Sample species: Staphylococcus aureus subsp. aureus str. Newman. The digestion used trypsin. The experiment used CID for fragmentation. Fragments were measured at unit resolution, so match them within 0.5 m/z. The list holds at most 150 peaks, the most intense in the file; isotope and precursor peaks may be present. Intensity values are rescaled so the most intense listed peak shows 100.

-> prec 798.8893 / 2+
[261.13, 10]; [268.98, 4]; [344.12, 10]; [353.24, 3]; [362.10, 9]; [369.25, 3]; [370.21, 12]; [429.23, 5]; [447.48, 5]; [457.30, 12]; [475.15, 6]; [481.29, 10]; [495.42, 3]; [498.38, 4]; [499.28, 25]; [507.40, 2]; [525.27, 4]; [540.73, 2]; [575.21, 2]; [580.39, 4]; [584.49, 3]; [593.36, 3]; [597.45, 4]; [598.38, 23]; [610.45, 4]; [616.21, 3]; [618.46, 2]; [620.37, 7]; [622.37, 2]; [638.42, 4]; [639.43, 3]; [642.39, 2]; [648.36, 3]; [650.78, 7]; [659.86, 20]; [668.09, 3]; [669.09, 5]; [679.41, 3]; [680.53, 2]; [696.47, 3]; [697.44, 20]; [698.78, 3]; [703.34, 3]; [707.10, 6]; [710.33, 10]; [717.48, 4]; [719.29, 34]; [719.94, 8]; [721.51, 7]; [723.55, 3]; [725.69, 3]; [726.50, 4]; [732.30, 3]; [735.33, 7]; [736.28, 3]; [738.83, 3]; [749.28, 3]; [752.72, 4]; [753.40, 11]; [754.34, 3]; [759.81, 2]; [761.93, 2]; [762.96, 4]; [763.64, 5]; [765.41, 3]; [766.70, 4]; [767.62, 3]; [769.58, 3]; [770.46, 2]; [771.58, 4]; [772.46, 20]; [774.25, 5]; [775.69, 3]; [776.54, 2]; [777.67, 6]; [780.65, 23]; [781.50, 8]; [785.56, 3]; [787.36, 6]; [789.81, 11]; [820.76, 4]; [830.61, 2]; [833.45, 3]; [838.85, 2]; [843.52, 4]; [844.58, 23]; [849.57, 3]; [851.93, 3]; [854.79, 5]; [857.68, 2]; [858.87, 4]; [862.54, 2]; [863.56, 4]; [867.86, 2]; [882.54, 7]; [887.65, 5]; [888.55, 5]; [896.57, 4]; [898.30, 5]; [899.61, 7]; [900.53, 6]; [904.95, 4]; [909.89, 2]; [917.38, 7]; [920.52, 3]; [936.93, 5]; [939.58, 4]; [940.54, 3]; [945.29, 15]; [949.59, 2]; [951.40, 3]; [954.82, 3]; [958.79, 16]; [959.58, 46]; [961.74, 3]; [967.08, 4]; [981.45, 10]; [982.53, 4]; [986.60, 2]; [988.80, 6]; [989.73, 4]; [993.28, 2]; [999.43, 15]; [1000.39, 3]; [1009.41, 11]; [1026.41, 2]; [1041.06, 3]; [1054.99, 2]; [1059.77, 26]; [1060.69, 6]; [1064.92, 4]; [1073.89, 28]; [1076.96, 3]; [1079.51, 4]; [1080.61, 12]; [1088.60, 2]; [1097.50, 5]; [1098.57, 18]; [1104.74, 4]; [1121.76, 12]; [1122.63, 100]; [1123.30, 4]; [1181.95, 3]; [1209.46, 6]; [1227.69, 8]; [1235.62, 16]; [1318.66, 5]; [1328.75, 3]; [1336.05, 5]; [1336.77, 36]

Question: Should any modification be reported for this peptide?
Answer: Yes, record a heavy SILAC label on K13.

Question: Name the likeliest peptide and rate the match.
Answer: METIYDFVVETNK(+8.01)
Conf.: almost certain

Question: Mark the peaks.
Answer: b2 at 261.13 | b3-H2O at 344.12 | y3-NH3 at 353.24 | b3 at 362.10 | y3 at 370.21 | b4-H2O at 457.30 | y4-H2O at 481.29 | y4 at 499.28 | y5-H2O at 580.39 | y5 at 598.38 | b5-H2O at 620.37 | b5 at 638.42 | y11-H2O(2+) at 659.86 | y6-H2O at 679.41 | y6 at 697.44 | b6-H2O at 735.33 | b6-H2O iso1 at 736.28 | b6 at 753.40 | b6 iso1 at 754.34 | precursor-H2O(2+) at 789.81 | y7 at 844.58 | y8 at 959.58 | b8-H2O at 981.45 | b8-H2O iso1 at 982.53 | b8 at 999.43 | b8 iso1 at 1000.39 | b9-H2O at 1080.61 | b9 at 1098.57 | y9 at 1122.63 | b10 at 1227.69 | y10 at 1235.62 | b11 at 1328.75 | y11 at 1336.77

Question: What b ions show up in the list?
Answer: b2, b3, b5, b6, b8, b9, b10 and b11.